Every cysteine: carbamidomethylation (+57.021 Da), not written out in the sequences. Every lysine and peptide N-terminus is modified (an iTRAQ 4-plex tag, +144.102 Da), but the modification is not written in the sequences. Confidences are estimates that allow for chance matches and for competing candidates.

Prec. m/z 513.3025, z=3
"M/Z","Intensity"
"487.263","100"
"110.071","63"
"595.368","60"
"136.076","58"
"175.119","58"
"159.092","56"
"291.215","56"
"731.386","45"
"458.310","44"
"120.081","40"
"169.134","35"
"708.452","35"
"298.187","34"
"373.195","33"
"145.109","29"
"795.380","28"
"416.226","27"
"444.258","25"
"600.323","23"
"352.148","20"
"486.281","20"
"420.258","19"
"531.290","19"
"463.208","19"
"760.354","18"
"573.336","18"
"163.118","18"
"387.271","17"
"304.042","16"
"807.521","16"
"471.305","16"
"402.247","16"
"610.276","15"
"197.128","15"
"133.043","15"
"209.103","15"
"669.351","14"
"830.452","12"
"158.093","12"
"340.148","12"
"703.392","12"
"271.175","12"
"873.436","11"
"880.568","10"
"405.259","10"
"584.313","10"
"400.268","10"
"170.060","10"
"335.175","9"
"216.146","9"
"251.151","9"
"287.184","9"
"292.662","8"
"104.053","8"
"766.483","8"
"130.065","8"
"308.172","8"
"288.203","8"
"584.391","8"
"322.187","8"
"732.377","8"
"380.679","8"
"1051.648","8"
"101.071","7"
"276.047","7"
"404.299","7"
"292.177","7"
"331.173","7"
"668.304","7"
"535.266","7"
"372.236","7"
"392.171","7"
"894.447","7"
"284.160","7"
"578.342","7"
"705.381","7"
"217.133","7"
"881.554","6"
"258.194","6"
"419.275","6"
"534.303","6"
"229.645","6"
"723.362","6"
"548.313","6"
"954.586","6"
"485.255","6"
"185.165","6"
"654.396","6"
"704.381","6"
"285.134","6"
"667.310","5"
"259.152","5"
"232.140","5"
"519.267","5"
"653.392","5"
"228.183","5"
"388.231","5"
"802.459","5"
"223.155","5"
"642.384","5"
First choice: AAEAPFVIHAVIR
Estimated confidence: 0.99
Competing matches: none
Formula: C69[13C]3H116N19[15N]O17
Calculated monoisotopic mass: 1536.8898 Da
Precursor error: -2.7 ppm
Intensity explained: 43%
Cleavages seen: 12 of 12
Protein: Transmembrane protein 231 (Tmem231, Q3U284)
Organism: Mus musculus
Neutral mass: 1536.886 Da
Annotated peaks: 175.12 = y(1) | 288.20 = y(2) | 387.27 = y(3) | 458.31 = y(4) | 595.37 = y(5) | 298.19 = y(5)(2+) | 708.45 = y(6) | 807.52 = y(7) | 954.59 = y(8) | 1051.65 = y(9) | 216.15 = b(1) | 287.18 = b(2) | 416.23 = b(3) | 487.26 = b(4) | 584.31 = b(5) | 731.39 = b(6) | 830.45 = b(7) | 158.09 = y(1)-NH3 | 271.18 = y(2)-NH3 | 578.34 = y(5)-NH3 | 388.23 = a(3) | 703.39 = a(6) | 802.46 = a(7) | 308.17 = int(HAV) | 322.19 = int(IHA) | 110.07 = H immonium | 120.08 = F immonium | 145.11 = cleaved tag

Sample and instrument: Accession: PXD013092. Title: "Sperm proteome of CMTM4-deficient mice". The sample was taken from Mus musculus. Conditions of this sample: material: sperm; itraq mix: Cmtm4 knockout and wild type. Digest: trypsin. Mass spectrometer: Q Exactive.